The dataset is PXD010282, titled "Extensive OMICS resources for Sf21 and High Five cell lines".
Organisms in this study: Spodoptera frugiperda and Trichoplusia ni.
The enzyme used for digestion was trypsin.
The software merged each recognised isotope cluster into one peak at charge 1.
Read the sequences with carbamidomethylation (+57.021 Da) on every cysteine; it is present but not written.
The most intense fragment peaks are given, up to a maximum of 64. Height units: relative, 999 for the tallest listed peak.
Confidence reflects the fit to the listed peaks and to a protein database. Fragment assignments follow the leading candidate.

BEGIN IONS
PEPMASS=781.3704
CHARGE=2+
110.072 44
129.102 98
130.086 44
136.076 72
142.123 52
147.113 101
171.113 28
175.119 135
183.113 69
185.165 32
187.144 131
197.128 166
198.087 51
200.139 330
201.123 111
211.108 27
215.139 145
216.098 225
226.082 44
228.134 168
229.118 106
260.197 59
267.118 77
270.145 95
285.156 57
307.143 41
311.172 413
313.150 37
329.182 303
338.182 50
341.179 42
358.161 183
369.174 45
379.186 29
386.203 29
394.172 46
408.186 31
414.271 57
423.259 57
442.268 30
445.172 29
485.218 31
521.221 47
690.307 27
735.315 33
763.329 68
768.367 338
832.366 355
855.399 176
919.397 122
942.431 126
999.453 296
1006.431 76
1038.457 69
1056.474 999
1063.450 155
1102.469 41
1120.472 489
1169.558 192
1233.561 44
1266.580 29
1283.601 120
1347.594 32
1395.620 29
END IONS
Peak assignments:
- 136.076: imm. Y
- 175.119: y1
- 187.144: a2
- 197.128: b2-H2O
- 215.139: b2
- 228.134: int LGG
- 285.156: int NLG
- 311.172: b3-H2O
- 329.182: b3
- 338.182: y2
- 386.203: int TNLG
- 414.271: a4
- 442.268: b4
- 485.218: y3
- 735.315: y5
- 768.367: y6-CH4SO
- 832.366: y6
- 855.399: y7-CH4SO
- 919.397: y7
- 942.431: y8-CH4SO
- 999.453: y9-CH4SO
- 1006.431: y8
- 1056.474: y10-CH4SO
- 1063.450: y9
- 1102.469: y10-H2O
- 1120.472: y10
- 1169.558: y11-CH4SO
- 1233.561: y11
- 1283.601: y12-CH4SO
- 1347.594: y12
Peptide: ITNLGGSSPSYM[+15.9949]YR
Est. probability: 99%
Modified residues: oxidation on M12 | Monoisotopic mass: 1560.7242 Da | Precursor mass error: +1.3 ppm | Explained intensity: 69% | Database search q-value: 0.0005 | Observed mass: 1560.726 Da | Order not fixed by the main ion series: I1-T2, S10-Y11